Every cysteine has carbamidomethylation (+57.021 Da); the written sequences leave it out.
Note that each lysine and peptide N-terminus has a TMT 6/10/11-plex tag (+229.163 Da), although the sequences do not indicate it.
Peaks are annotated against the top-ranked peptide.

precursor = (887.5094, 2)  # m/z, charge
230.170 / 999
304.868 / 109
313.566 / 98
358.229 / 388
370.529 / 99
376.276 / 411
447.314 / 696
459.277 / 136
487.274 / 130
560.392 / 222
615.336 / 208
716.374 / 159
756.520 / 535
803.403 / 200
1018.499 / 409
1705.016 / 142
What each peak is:
376.276 y1
447.314 y2
560.392 y3
756.520 y5
358.229 b1
487.274 b2
615.336 b3
716.374 b4
803.403 b5
1018.499 b7
459.277 a2
230.170 intact tag
Possible identities:
* QEQTSSQPVIAK - firm
PTMs: only the fixed ones | Chemical formula: C71[13C]8H134N18[15N]2O25 | Calculated mass: 1773.0038 Da | Precursor mass error: +0.2 ppm | Matched intensity: 91% | Protein match: Mitogen-activated protein kinase kinase kinase 4 (MAP3K4, Q9Y6R4) | Cleavage: one end was not made by the enzyme

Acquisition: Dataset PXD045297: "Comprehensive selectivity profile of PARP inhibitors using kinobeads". Organism of origin: Homo sapiens. Conditions of this sample: material: lysate mix of HEK293, K-562, HepG2 cells and placenta; method: kinobeads pull-down, TMT labelled. Cleaved with trypsin.